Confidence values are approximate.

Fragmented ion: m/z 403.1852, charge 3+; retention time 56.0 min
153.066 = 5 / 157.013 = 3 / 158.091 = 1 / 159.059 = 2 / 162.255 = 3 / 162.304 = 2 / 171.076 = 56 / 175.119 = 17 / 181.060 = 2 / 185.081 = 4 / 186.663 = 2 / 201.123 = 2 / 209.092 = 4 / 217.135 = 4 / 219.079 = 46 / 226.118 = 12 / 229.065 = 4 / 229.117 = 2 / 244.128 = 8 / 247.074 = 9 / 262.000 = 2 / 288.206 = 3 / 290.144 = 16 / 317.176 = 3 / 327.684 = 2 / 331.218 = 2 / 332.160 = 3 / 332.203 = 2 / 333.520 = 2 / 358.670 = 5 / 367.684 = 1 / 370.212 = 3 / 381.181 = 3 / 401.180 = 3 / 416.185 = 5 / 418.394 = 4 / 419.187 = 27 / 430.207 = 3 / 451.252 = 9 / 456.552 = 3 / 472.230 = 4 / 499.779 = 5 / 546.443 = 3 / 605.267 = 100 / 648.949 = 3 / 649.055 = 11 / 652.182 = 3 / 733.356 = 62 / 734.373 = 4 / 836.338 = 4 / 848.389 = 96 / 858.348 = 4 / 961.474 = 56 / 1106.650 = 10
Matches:
1) DMIDKWEDR | very high
Modified residues: none
Chemical formula: C51H78N14O18S
Theoretical neutral mass: 1206.5339 Da
Matched intensity: 72%
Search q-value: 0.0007
Fragment annotation: 158.091: y(1)-NH3, 175.119: y(1), 201.123: internal ID-CO, 219.079: a(2), 229.065: b(2)-H2O, 229.117: internal ID, 244.128: internal DK, 247.074: b(2), 290.144: y(2), 332.160: a(3), 358.670: y(5)-NH3 2+, 401.180: y(3)-H2O, 416.185: y(6)-NH3 2+, 419.187: y(3), 430.207: internal DKW, 472.230: y(7)-H2O 2+, 605.267: y(4), 733.356: y(5), 848.389: y(6), 961.474: y(7)

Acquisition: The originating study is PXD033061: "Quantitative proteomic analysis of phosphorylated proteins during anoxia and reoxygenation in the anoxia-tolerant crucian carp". This one is from Carassius carassius. Proteins were cut into peptides with trypsin. Acquired on Q Exactive.